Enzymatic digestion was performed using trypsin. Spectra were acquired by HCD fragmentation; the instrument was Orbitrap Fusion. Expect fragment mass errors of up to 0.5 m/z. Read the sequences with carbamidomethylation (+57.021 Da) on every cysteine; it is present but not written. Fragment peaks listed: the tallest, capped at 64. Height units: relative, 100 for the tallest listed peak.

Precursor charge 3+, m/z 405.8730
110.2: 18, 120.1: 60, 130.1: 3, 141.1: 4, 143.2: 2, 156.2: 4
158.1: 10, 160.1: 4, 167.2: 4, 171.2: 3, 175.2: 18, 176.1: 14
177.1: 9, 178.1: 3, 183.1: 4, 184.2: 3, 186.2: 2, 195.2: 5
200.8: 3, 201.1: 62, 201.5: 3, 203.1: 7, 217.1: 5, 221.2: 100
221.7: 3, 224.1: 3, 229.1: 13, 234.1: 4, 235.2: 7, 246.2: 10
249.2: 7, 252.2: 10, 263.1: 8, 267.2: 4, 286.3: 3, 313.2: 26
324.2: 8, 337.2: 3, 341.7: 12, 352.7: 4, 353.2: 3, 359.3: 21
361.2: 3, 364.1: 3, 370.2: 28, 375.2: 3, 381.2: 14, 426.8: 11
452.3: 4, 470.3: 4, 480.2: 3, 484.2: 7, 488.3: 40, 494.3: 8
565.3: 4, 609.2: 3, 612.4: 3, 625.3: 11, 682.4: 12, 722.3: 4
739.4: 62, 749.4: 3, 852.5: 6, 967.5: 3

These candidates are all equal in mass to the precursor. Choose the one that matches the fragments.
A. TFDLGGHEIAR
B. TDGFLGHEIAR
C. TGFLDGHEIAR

Chosen: A (TFDLGGHEIAR). Matched fragment ions of the b and y series: 16 for A, 9 for B and 8 for C.

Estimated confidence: 99%
Ions assigned:
mz,ion
175.2,y1
246.2,y2
359.3,y3
488.3,y4
625.3,y5
313.2,y5++
682.4,y6
341.7,y6++
739.4,y7
370.2,y7++
852.5,y8
426.8,y8++
967.5,y9
484.2,y9++
249.2,b2
364.1,b3
158.1,y1-NH3
229.1,y2-NH3
470.3,y4-H2O
221.2,a2
110.2,Imm-H
120.1,Imm-F